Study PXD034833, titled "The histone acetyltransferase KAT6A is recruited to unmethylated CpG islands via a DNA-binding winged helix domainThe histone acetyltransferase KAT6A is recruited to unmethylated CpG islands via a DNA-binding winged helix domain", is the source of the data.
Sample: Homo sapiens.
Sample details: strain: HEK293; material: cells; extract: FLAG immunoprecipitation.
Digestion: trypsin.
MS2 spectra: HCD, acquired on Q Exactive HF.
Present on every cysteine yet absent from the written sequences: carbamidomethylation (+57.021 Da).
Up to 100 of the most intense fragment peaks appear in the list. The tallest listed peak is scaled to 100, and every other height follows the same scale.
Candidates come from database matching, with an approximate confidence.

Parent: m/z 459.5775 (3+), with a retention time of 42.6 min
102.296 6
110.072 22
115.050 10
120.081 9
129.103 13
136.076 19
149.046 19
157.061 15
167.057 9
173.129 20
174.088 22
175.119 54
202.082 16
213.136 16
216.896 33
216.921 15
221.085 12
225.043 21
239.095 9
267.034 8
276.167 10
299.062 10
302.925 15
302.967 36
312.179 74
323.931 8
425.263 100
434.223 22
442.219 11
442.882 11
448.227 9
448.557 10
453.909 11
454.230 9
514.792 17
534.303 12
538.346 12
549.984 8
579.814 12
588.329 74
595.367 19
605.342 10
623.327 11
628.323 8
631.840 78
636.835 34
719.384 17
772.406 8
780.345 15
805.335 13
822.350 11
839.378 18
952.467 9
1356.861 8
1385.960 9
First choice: NSFRYNGLIHR - very high
Mass error: -0.2 ppm
Bonds covered: 8 of 10
Source protein: Large ribosomal subunit protein eL28 (RPL28, P46779)
Protein's organism: Homo sapiens
Residues the ladder does not order: R4-N6
Fragment annotation: immonium H 110.072, immonium F 120.081, immonium Y 136.076, a(2)+ 174.088, y(1)+ 175.119, b(2)+ 202.082, y(3)++ 213.136, y(2)+ 312.179, y(3)+ 425.263, parent-NH3+++ 453.909, y(8)++ 514.792, y(4)+ 538.346, y(9)-NH3++ 579.814, y(9)++ 588.329, y(5)+ 595.367, y(10)-NH3++ 623.327, y(10)++ 631.840, b(7)-NH3+ 822.350, b(7)+ 839.378, b(8)+ 952.467